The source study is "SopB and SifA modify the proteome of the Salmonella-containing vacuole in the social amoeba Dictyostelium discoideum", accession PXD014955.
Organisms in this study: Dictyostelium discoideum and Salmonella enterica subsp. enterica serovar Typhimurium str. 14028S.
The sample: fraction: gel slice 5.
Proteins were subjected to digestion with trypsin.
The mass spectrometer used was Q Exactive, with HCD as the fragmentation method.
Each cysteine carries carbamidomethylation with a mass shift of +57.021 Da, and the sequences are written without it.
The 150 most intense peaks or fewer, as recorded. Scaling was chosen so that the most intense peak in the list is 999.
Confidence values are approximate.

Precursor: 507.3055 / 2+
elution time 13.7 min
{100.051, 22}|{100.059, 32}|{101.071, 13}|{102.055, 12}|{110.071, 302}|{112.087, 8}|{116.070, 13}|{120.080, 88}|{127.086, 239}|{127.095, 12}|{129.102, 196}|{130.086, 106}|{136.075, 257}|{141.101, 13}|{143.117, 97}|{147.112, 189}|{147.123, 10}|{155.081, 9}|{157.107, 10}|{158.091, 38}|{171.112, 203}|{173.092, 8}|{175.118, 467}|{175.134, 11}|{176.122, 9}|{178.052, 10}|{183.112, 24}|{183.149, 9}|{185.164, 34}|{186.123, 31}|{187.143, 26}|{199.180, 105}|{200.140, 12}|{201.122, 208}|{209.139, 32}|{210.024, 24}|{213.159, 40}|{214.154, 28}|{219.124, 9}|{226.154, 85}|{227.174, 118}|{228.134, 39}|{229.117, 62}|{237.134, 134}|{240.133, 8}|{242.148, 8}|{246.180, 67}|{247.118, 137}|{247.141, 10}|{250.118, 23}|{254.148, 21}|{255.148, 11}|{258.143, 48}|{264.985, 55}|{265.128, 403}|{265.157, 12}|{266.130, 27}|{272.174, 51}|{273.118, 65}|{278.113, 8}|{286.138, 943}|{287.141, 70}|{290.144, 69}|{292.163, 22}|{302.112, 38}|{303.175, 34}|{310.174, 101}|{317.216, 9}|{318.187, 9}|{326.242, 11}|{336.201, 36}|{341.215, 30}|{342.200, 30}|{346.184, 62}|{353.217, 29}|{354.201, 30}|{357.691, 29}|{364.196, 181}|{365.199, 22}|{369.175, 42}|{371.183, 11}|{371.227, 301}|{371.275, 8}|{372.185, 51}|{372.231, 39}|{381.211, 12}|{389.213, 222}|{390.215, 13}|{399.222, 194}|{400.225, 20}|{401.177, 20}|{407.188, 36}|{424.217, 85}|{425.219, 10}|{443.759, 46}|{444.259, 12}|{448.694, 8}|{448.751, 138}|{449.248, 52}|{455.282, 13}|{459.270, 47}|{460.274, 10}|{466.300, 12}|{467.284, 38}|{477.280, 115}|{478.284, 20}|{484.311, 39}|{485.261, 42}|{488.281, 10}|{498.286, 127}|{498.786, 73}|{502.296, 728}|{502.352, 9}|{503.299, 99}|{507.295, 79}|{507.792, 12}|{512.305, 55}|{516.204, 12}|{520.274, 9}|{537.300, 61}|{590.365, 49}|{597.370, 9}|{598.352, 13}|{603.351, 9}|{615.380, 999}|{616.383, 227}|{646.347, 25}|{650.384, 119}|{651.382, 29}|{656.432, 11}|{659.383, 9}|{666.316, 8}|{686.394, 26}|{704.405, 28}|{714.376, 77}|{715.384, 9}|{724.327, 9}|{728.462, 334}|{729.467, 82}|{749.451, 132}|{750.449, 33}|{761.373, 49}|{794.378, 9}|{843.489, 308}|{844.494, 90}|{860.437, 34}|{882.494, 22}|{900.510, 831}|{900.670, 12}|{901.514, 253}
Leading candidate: IGDIIIVDR, very strong, 99%
Elemental formula: C45H80N12O14
Precursor error: +4.7 ppm
Intensity explained: 59%
Bond coverage: 8 of 8
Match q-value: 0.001
Protein match: Serine palmitoyltransferase 1 (sptA, Q55FL5)
Organism: Dictyostelium discoideum
Precursor neutral mass: 1012.596 Da
Order not shown by the fragments: none
Explained peaks: 112.087 immonium R-NH3, 143.117 a2, 157.107 y1-H2O, 158.091 y1-NH3, 171.112 b2, 175.118 y1, 176.122 y1 iso1, 185.164 int. IV-CO, 199.180 int. II-CO, 201.122 int. DI-CO, 213.159 int. IV, 227.174 int. II, 229.117 int. DI, 258.143 a3, 273.118 y2-NH3, 286.138 b3, 287.141 b3 iso1, 290.144 y2, 326.242 int. IIV, 342.200 int. DII, 371.227 a4, 372.185 y3-NH3, 372.231 a4 iso1, 381.211 b4-H2O, 389.213 y3, 390.215 y3 iso1, 399.222 b4, 400.225 b4 iso1, 455.282 int. DIII, 484.311 a5, 502.296 y4, 503.299 y4 iso1, 512.305 b5, 597.370 y5-H2O, 598.352 y5-NH3, 615.380 y5, 616.383 y5 iso1, 728.462 y6, 729.467 y6 iso1, 843.489 y7, 844.494 y7 iso1, 882.494 y8-H2O, 900.510 y8, 901.514 y8 iso1